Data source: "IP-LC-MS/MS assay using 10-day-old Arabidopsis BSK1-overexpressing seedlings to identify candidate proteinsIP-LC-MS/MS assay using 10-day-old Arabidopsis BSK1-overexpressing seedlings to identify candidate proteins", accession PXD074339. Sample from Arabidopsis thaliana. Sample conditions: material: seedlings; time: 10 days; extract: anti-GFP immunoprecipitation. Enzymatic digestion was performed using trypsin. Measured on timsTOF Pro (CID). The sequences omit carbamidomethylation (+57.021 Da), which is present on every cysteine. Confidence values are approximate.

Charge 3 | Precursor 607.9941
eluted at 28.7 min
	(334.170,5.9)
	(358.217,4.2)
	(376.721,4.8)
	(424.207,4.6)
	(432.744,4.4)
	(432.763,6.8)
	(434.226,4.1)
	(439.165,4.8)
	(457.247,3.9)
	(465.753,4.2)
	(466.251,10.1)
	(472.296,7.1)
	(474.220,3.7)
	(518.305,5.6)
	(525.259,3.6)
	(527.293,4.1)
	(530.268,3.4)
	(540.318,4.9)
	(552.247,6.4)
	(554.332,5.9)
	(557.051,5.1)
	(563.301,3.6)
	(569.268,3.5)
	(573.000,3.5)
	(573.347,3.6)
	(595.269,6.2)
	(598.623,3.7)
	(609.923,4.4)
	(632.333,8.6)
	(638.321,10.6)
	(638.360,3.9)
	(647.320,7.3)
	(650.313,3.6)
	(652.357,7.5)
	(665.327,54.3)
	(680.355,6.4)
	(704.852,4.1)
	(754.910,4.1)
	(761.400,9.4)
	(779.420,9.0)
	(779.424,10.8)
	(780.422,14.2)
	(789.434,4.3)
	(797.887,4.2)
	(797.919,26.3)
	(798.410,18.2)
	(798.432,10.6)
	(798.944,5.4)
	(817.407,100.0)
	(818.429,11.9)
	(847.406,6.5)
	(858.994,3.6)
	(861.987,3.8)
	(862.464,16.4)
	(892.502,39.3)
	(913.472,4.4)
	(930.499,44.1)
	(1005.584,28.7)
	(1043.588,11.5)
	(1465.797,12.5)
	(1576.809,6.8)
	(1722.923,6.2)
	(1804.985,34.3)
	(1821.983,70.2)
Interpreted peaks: 472.296 y4, 632.333 y5 +C, 817.407 y7 +GQ, 930.499 y8 +I, 465.753 y8²⁺, 1043.588 y9 +I, 797.919 y14²⁺, 1722.923 y15 +K, 779.420 b7, 892.502 b8 +I, 1005.584 b9 +I, 913.472 y8-NH3, 638.360 y11-H2O²⁺, 1576.809 y14-H2O, 761.400 b7-H2O, 1821.983 p, 439.165 internal EGDH
Top candidate: VKEGDHIIIGQCRPLS
Assignment confidence: uncertain, 45%
Next best: VKEGDHLIIGQCRPLS, uncertain, 45%
The I/L forms fit the peaks equally well.
Observed mass: 1820.960 Da